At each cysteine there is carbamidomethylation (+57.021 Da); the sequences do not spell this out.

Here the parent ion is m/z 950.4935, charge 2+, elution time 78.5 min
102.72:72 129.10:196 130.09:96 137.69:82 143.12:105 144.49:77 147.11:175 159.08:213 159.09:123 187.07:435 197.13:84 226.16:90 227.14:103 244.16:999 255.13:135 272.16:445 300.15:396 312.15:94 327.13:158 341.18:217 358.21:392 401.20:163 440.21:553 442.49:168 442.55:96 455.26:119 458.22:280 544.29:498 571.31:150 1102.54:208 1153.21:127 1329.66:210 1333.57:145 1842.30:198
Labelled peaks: 147.11 is y1 +K, 244.16 is y2 +P, 358.21 is y3 +N, 544.29 is y4 +W, 1102.54 is y10, 1329.66 is y12 +LN, 187.07 is b2 +DA, 300.15 is b3 +L, 401.20 is b4 +T, 458.22 is b5 +G, 571.31 is b6 +I, 129.10 is y1-H2O, 130.09 is y1-NH3, 226.16 is y2-H2O, 227.14 is y2-NH3, 341.18 is y3-NH3, 440.21 is b5-H2O, 159.08 is a2, 272.16 is a3, 159.09 is imm. W
Best candidate: DALTGILNGVDTSVWNPK 0.99
Modified residues: none
Chemical formula: C84H134N22O28
Calculated mass: 1898.9738 Da
Mass error: -0.7 ppm
Bond coverage: 10 of 17
From protein: Glycogen synthase (glgA, A0AA87TE03)
Residues: 244-261
Precursor neutral mass: 1898.972 Da
Stretches of unproven order: D1-A2, L7-N8, G9-V14

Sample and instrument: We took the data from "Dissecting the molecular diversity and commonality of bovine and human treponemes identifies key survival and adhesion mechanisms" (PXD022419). Sample conditions: material: cell pellet. Peptides were produced with trypsin as the protease. Acquisition instrument: Q Exactive.